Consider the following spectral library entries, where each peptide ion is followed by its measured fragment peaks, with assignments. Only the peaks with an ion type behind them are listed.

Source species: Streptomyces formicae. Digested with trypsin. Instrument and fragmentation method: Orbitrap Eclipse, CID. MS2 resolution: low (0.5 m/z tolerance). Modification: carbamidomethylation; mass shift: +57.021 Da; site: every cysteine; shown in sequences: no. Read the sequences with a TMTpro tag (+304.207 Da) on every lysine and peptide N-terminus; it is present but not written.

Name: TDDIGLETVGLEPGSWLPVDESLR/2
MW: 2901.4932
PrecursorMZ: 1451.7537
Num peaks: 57
486.2 2 y4-H2O
504.3 12 y4
505.3 3 y4+i
521.3 9 b2
522.3 2 b2+i
619.2 2 y5
636.4 24 b3
637.4 6 b3+i
749.4 8 b4
750.3 3 b4+i
806.4 7 b5
807.5 2 b5+i
815.4 31 y7
816.4 15 y7+i
891.6 2 a6
919.5 10 b6
920.4 3 b6+i
928.6 9 y8
929.5 4 y8+i
1030.6 1 b7-H2O
1048.6 23 b7
1049.5 12 b7+i
1114.6 4 y9
1115.6 4 y9+i
1131.6 7 b8-H2O
1149.6 14 b8
1150.5 10 b8+i
1201.7 2 y10
1220.7 2 a9
1230.7 26 b9-H2O
1231.7 17 b9-H2O+i
1248.7 26 b9
1258.6 4 y11
1305.7 14 b10
1306.6 11 b10+i
1338.7 4 y12-NH3
1355.7 95 y12
1356.7 100 y12+i
1390.8 3 a11
1418.8 21 b11
1419.8 20 b11+i
1466.7 3 y13-H2O
1467.7 7 y13-NH3
1484.7 15 y13
1529.8 4 b12-H2O
1530.9 2 b12-H2O+i
1547.8 62 b12
1548.8 64 b12+i
1597.8 4 y14
1654.8 31 y15
1753.9 6 y16
1855.0 10 y17
1957.0 2 b16-H2O
1957.9 4 b16-NH3
1966.9 4 y18-NH3
1975.0 2 b16
1983.9 5 y18
Est. probability: 0.99

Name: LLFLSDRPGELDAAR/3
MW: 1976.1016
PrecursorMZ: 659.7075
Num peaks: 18
317.1 30 y3
418.3 9 b1
492.7 46 y9(2+)
531.4 5 b2
545.2 9 y5
546.4 3 y5+i
575.3 10 b7(2+)
650.8 9 y12(2+)
678.5 11 b3
780.4 8 y14(2+)
791.7 5 b4
828.5 25 y8
829.4 5 y8+i
831.0 100 b12(2+)
866.5 12 b13(2+)
902.0 20 b14(2+)
984.5 3 y9
993.6 19 b6
Est. probability: 0.99

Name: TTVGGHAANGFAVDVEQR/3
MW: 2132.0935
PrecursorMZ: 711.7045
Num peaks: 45
303.2 17 y2
406.3 5 b1
415.3 53 y3-NH3
429.3 100 b6(2+)
432.2 10 y3
464.7 100 b7(2+)
500.4 88 b8(2+)
531.3 44 y4
532.3 7 y4+i
557.3 56 b9(2+)
586.0 64 b10(2+)
606.4 10 b3
646.3 43 y5
647.2 8 y5+i
650.8 14 b11-NH3(2+) or b11-H2O(2+)
659.5 74 b11(2+)
663.4 12 b4
686.0 12 b12-H2O(2+)
694.9 49 b12(2+)
720.4 44 b5
721.4 12 b5+i
744.4 18 b13(2+)
745.5 32 y6
746.3 9 y6+i
793.4 21 b14-NH3(2+) or b14-H2O(2+)
801.9 41 b14(2+)
816.5 59 y7
817.4 15 y7+i
857.5 13 b6
915.9 26 b16(2+)
963.5 25 y8
964.5 8 y8+i
980.0 9 b17(2+)
1020.5 55 y9
1021.5 19 y9+i
1117.5 7 y10-NH3
1134.6 56 y10
1135.5 23 y10+i
1188.5 15 y11-NH3
1189.6 5 y11-NH3+i
1205.6 50 y11
1206.6 23 y11+i
1259.6 8 y12-NH3
1276.6 21 y12
1277.7 13 y12+i
Est. probability: 0.99